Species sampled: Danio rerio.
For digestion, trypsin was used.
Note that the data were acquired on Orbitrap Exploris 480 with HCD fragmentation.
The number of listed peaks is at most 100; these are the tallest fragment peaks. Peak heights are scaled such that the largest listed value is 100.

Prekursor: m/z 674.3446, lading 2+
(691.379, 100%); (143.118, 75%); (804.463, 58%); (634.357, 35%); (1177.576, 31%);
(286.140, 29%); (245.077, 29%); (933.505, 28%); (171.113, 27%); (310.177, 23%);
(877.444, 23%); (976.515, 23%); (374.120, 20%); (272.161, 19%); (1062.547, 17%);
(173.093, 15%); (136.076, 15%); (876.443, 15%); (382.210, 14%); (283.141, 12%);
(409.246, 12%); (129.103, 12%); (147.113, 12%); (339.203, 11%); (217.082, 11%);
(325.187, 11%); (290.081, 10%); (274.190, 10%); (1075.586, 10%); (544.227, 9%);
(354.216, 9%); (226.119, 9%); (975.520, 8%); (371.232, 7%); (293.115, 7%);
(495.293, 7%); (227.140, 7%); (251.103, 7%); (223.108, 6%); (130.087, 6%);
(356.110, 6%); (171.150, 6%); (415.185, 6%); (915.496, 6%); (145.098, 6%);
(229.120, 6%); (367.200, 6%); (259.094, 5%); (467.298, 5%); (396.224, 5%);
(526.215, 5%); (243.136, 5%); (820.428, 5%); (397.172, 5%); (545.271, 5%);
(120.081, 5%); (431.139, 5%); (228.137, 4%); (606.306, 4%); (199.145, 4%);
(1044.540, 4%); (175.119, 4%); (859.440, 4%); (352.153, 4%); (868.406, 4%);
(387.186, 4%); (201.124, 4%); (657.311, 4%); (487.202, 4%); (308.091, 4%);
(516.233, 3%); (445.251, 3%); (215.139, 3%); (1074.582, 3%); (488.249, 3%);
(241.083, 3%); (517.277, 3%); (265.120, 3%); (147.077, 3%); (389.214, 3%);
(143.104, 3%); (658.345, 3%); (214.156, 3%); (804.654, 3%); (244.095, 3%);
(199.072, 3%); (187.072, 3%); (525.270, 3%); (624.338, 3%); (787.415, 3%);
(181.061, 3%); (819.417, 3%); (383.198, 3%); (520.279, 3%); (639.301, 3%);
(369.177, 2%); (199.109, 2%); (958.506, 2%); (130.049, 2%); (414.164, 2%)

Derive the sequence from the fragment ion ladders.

Neutral precursor mass: 1346.675 Da, from m/z 674.3446 at charge 2+.

Here is the y series, read from the C-terminus and starting from water plus a proton (19.018):
y1 147.113: +128.095 = K
y2 310.177: +163.064 = Y
y3 409.246: +99.069 = V
y5 634.357: +225.111 = a gap consistent with P + Q
y6 691.379: +57.022 = G
y7 804.463: +113.084 = L/I
y8 933.505: +129.042 = E
y9 1062.547: +129.042 = E
y10 1177.576: +115.029 = D
MH+ - last y ion: 170.11 = a gap consistent with A + V, or G + L/I

Start at 1.007 (a proton) and follow the b series from the N-terminus:
b2 171.113: +170.106 = a gap consistent with A + V, or G + L/I
b3 286.140: +115.027 = D
b4 415.185: +129.045 = E
b5 544.227: +129.042 = E
b6 657.311: +113.084 = L/I

Putting the steps together: [170.106 Da]DEELG[225.111 Da]VYK. This is not a full sequence. L stands for leucine or isoleucine, which have the same mass.

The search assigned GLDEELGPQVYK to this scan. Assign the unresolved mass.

170.106: GL, 170.106 by calculation
225.111: PQ, 225.111 by calculation
The peptide's calculated mass is 1346.672 Da.

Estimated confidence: 99%
Fragment annotation:
ion	m/z
y1	147.113
y2	310.177
y3	409.246
y5	634.357
y6	691.379
y7	804.463
y8	933.505
y9	1062.547
y10	1177.576
b2	171.113
b3	286.140
b4	415.185
b5	544.227
b6	657.311
y1-18	129.103
y1-17	130.087
y4-17	520.279
y8-18	915.496
y9-18	1044.540
b4-18	397.172
b5-18	526.215
b6-18	639.301
a2	143.118
a4	387.186
a5	516.233
internal LD-28	201.124
internal EL-28	215.139
internal DE-28	217.082
internal PQ	226.119
internal QV	228.137
internal LD	229.120
internal EE-18	241.083
internal EL	243.136
internal DE	245.077
internal EE	259.094
internal GPQ	283.141
internal PQV	325.187
internal DEE-18	356.110
internal DEE	374.120
internal GPQV	382.210
internal LGPQ	396.224
internal LDEE	487.202
internal PQVY	488.249
imm Y	136.076